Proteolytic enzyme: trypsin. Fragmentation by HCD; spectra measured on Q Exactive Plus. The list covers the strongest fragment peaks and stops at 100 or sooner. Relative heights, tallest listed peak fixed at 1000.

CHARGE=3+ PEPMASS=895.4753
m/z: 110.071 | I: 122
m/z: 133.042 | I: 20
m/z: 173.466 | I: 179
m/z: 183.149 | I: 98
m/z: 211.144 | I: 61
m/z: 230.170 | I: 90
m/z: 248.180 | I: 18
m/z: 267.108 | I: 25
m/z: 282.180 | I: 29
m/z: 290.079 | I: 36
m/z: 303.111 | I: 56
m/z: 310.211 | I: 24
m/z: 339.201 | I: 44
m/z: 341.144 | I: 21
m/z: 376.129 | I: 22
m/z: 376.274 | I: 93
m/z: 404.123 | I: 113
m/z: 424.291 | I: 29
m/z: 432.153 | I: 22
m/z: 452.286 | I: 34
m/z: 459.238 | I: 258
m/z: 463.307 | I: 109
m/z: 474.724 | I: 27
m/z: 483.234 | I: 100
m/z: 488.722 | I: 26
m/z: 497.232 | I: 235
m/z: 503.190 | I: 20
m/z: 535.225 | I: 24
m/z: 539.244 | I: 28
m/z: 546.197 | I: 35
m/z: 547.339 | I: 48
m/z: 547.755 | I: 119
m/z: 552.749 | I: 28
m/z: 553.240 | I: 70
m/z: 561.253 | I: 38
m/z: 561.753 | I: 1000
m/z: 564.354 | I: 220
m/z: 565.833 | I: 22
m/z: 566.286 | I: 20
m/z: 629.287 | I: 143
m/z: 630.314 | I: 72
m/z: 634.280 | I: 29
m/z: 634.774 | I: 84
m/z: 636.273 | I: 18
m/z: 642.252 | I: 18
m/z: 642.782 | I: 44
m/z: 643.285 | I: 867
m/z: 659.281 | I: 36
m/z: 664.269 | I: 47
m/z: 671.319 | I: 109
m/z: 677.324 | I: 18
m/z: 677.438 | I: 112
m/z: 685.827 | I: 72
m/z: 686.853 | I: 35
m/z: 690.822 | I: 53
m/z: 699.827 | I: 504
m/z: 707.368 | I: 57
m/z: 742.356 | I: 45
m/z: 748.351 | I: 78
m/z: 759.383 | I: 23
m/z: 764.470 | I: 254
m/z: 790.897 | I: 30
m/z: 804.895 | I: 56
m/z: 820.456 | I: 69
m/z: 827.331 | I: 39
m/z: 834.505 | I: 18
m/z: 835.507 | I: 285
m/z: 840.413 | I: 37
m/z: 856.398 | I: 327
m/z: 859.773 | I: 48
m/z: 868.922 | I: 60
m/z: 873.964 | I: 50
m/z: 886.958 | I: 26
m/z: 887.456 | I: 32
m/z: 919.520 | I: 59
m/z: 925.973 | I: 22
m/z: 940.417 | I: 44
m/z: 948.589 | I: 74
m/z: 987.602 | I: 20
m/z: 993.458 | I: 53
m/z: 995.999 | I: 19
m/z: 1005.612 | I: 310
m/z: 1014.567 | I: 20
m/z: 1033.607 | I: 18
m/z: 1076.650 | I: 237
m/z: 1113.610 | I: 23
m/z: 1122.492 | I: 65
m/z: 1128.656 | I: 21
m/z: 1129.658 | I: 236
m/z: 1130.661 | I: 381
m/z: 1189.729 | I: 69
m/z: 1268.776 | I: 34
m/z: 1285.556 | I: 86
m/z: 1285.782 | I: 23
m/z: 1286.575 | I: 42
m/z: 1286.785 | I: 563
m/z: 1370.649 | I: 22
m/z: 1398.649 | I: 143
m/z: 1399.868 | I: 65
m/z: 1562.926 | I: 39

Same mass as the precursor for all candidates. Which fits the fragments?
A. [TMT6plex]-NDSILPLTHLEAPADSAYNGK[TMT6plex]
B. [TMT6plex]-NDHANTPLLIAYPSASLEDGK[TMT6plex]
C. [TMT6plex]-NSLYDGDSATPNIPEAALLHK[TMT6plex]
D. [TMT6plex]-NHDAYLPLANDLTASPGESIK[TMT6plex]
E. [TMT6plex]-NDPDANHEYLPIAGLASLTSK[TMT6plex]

E, peptide [TMT6plex]-NDPDANHEYLPIAGLASLTSK[TMT6plex]. Count of matched b and y ions: 4 for A, 3 for B, 1 for C, 1 for D and 29 for E.

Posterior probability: 0.99
Peak labels: 110.071 is Imm-H | 183.149 is internal LP-CO | 211.144 is internal LP | 230.170 is tag ion | 267.108 is internal HE | 282.180 is internal PIA | 339.201 is internal PIAG | 376.274 is y1 | 452.286 is internal PIAGL | 459.238 is b2 | 463.307 is y2 | 488.722 is b7-NH3(2+) | 497.232 is b7(2+) | 535.225 is internal PDANH | 552.749 is b8-H2O(2+) | 553.240 is b8-NH3(2+) | 561.753 is b8(2+) | 564.354 is y3 | 634.280 is b9-H2O(2+) | 634.774 is b9-NH3(2+) | 643.285 is b9(2+) | 664.269 is internal PDANHE | 671.319 is b4 | 677.438 is y4 | 690.822 is b10-H2O(2+) | 699.827 is b10(2+) | 742.356 is b5 | 748.351 is b11(2+) | 764.470 is y5 | 804.895 is b12(2+) | 835.507 is y6 | 840.413 is b13(2+) | 856.398 is b6 | 868.922 is b14(2+) | 948.589 is y7 | 987.602 is y8-H2O | 993.458 is b7 | 1005.612 is y8 | 1076.650 is y9 | 1122.492 is b8 | 1189.729 is y10 | 1268.776 is y11-H2O | 1285.556 is b9 | 1286.785 is y11 | 1370.649 is a10 | 1398.649 is b10 | 1399.868 is y12 | 1562.926 is y13